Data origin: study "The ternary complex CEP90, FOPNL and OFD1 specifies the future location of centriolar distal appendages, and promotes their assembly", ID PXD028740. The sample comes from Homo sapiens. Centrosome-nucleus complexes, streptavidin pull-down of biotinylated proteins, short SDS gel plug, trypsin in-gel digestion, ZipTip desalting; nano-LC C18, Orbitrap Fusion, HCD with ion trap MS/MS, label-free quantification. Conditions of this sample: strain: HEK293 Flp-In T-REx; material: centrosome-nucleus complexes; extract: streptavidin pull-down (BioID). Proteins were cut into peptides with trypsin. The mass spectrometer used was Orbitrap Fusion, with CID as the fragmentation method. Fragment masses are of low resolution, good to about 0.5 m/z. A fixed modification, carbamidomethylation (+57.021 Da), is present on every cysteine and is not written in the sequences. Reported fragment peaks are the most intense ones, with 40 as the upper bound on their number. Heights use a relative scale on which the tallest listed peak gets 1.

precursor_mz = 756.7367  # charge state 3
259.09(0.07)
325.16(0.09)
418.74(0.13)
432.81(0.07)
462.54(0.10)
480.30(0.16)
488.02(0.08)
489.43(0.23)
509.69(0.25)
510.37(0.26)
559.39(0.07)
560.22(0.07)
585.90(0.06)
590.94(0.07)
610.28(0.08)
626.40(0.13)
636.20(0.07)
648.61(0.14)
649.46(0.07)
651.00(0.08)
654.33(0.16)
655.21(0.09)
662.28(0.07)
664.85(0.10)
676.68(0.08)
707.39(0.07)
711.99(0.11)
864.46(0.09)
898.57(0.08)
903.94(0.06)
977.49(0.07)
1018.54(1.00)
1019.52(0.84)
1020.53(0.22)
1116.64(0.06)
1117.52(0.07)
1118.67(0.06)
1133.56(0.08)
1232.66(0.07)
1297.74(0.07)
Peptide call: EEAPVQPILSSVPTTEVSTGVK (prob. 0.90)
Calculated mass: 2267.1897 Da | Precursor mass error: -0.6 ppm | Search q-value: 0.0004 | Precursor neutral mass: 2267.188 Da | Order not shown by the fragments: A3-Q6, P7-I8, P13-K22
Matched peaks:
1018.54 → y10
509.69 → y10(2+)
489.43 → b9(2+)
654.33 → b6
864.46 → b8
1133.56 → b11-H2O
559.39 → y11(2+)
1232.66 → b12-H2O
977.49 → b9
636.20 → b6-H2O
1117.52 → y11
259.09 → b2